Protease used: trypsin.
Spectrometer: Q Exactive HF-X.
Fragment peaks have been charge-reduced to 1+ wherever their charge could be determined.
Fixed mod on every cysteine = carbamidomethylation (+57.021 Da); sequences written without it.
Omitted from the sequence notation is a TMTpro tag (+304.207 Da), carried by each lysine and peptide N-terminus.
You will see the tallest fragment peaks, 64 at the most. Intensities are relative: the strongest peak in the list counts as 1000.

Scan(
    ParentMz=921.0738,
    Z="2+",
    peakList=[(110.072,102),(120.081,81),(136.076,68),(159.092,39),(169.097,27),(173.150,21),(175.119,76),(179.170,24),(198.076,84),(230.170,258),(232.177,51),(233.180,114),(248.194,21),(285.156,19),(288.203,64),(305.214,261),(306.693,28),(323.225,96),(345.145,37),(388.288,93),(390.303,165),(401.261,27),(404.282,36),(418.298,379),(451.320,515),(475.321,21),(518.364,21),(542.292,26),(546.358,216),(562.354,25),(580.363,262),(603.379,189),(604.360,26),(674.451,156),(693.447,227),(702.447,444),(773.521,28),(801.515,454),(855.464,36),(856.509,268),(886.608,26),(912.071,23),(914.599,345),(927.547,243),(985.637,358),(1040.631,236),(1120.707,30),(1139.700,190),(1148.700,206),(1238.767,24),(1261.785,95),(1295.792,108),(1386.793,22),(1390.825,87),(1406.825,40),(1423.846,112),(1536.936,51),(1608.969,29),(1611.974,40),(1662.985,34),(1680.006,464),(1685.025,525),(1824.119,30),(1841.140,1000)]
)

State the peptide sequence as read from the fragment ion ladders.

Precursor at m/z 921.0738 and 2+, hence neutral mass 1840.133 Da.

From a start of water plus a proton (19.018), the y ions read from the C-terminal end:
y1 451.320: +432.302 = K(+304.21)
y2 580.363: +129.043 = E
y3 693.447: +113.084 = L/I
y4 856.509: +163.062 = Y
y5 927.547: +71.038 = A
y6 1040.631: +113.084 = L/I
y7 1139.700: +99.069 = V
y8 1238.767: +99.067 = V
y9 1295.792: +57.025 = G
y10 1423.846: +128.054 = Q
Interval from the last y ion to the full peptide (MH+): 417.29 = L/I with the terminal +304.21

b series, read from the N-terminus, beginning at a proton (1.007):
b1 418.298: +417.291 = L/I with the terminal +304.21
b2 546.358: +128.060 = Q
b3 603.379: +57.021 = G
b4 702.447: +99.068 = V
b5 801.515: +99.068 = V
b6 914.599: +113.084 = L/I
b7 985.637: +71.038 = A
b8 1148.700: +163.063 = Y
b9 1261.785: +113.085 = L/I
b10 1390.825: +129.040 = E
MH+ minus water minus the last b ion: 432.30 = K(+304.21)

The peptide in the match is LQGVVLAYLEK, at 1840.132 Da by calculation. The ladders do not distinguish L from I.

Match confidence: secure
Assigned peaks: imm. Y = 136.076 | int. QGV = 285.156 | intact tag = 305.214 | a_1 = 390.303 | b_1 = 418.298 | y_1 = 451.320 | a_2 = 518.364 | b_2 = 546.358 | y_2-H2O = 562.354 | y_2 = 580.363 | b_3 = 603.379 | a_4 = 674.451 | y_3 = 693.447 | b_4 = 702.447 | a_5 = 773.521 | b_5 = 801.515 | y_4 = 856.509 | a_6 = 886.608 | precursor-H2O^2 = 912.071 | b_6 = 914.599 | y_5 = 927.547 | b_7 = 985.637 | y_6 = 1040.631 | a_8 = 1120.707 | y_7 = 1139.700 | b_8 = 1148.700 | y_8 = 1238.767 | b_9 = 1261.785 | y_9 = 1295.792 | b_10 = 1390.825 | y_10-NH3 = 1406.825 | y_10 = 1423.846 | precursor = 1841.140